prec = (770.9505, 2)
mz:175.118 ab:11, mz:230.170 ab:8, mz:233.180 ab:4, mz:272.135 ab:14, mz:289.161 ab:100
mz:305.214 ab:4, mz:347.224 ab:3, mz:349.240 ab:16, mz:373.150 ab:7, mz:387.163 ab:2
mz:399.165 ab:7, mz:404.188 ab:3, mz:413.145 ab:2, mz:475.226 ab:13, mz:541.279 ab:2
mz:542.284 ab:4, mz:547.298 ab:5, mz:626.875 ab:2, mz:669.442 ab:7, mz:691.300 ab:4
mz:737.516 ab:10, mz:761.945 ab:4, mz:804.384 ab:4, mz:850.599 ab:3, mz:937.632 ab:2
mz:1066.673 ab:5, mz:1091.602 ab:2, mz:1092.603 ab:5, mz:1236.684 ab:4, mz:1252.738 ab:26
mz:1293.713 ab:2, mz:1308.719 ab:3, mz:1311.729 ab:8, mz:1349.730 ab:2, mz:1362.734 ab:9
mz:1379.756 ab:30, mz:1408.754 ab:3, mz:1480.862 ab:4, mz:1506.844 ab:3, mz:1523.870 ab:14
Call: (+304.21)-K(+304.21)LSEADNR
Confidence: 0.99
PTMs: a TMTpro tag on the N-terminus and a TMTpro tag on K1; Chemical formula: C53[13C]14H115N15[15N]4O21; Calculated mass: 1539.8866 Da; Error: -0.1 ppm; Bonds covered: 7 of 7; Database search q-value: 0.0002; From protein: Translocon-associated protein subunit gamma (Ssr3, Q9DCF9); Residues: 103-110; Organism: Mus musculus; Measured neutral mass: 1539.886 Da; Order not shown by the fragments: none
Labelled peaks: 175.118 -> y1, 272.135 -> y2-NH3, 289.161 -> y2, 305.214 -> whole tag, 387.163 -> y3-NH3, 404.188 -> y3, 475.226 -> y4, 626.875 -> b6++, 691.300 -> y6, 737.516 -> b1, 761.945 -> prec-H2O++, 804.384 -> y7, 850.599 -> b2, 937.632 -> b3, 1066.673 -> b4, 1252.738 -> b6

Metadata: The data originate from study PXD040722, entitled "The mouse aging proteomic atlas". Material from Mus musculus was analysed. Conditions of this sample: strain: C57BL/6J; genotype: wild type; mixed in run: ages 6, 15, 24 and 30 months. Peptides were produced with trypsin as the protease. What were the spectra measured on? Orbitrap Fusion Lumos.